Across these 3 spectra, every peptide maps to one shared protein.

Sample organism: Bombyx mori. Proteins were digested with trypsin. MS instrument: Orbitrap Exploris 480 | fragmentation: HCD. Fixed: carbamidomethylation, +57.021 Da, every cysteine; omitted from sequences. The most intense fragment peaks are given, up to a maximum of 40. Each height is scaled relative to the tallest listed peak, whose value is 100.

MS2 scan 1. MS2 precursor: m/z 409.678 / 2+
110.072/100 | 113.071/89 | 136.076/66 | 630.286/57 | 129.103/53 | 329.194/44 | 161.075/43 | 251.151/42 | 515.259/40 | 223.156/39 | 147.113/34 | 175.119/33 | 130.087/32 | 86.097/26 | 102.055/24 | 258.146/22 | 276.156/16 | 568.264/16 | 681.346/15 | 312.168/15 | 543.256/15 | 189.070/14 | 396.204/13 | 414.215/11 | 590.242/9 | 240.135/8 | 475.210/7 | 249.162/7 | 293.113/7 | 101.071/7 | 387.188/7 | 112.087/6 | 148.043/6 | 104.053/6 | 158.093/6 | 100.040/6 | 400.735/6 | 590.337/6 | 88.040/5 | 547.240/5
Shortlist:
1. GMDGEPGR, high
Identified fragments: 630.286 [y6], 329.194 [y3], 161.075 [a2], 515.259 [y5], 175.119 [y1], 102.055 [Imm-E], 312.168 [y3-NH3], 189.070 [b2], 112.087 [Imm-R-NH3], 104.053 [Imm-M], 158.093 [y1-NH3], 88.040 [Imm-D]

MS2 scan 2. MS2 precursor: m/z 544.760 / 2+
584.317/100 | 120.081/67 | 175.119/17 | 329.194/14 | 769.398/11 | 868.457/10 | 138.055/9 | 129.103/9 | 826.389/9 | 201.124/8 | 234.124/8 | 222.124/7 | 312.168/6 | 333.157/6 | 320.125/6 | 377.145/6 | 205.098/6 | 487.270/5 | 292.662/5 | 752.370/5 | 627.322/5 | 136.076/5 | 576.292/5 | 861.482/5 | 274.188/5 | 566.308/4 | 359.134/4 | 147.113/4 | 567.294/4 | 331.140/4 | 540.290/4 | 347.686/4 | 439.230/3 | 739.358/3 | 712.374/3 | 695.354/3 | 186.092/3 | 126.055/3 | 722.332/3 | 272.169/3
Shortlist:
1. GDFGQPGTPGR, high
Identified fragments: 584.317 [y6], 120.081 [Imm-F], 175.119 [y1], 329.194 [y3], 769.398 [y8], 312.168 [y3-NH3], 333.157 [internal FGQ], 320.125 [b3], 377.145 [b4], 205.098 [internal FG], 292.662 [y6²⁺], 752.370 [y8-NH3], 566.308 [y6-H2O], 359.134 [b4-H2O], 567.294 [y6-NH3], 347.686 [y7-H2O²⁺], 712.374 [y7], 695.354 [y7-NH3]

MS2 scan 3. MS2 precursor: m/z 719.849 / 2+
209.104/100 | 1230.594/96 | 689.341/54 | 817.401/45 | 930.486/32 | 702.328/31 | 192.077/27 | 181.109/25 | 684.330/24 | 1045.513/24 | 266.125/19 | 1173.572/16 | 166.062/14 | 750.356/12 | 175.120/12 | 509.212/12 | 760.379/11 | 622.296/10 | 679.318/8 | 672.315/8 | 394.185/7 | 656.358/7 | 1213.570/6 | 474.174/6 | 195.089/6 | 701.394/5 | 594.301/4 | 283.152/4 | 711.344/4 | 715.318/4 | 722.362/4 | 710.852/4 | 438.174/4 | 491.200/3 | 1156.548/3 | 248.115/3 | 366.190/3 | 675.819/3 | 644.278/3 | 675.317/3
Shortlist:
1. AHGQDLGAPGSCLR, high
Identified fragments: 209.104 [b2], 1230.594 [y12], 689.341 [y6], 817.401 [y8], 930.486 [y9], 181.109 [a2], 684.330 [y13²⁺], 1045.513 [y10], 266.125 [b3], 1173.572 [y11], 750.356 [b8], 175.120 [y1], 509.212 [b5], 760.379 [y7], 622.296 [b6], 679.318 [b7], 672.315 [y6-NH3], 394.185 [b4], 1213.570 [y12-NH3], 195.089 [internal HG], 594.301 [a6], 722.362 [a8], 438.174 [internal HGQD], 491.200 [b5-H2O], 1156.548 [y11-NH3], 248.115 [b3-H2O], 366.190 [a4], 675.819 [y13-NH3²⁺]

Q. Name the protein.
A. Collagen IV NC1 domain-containing protein (A0A8R2LTC3).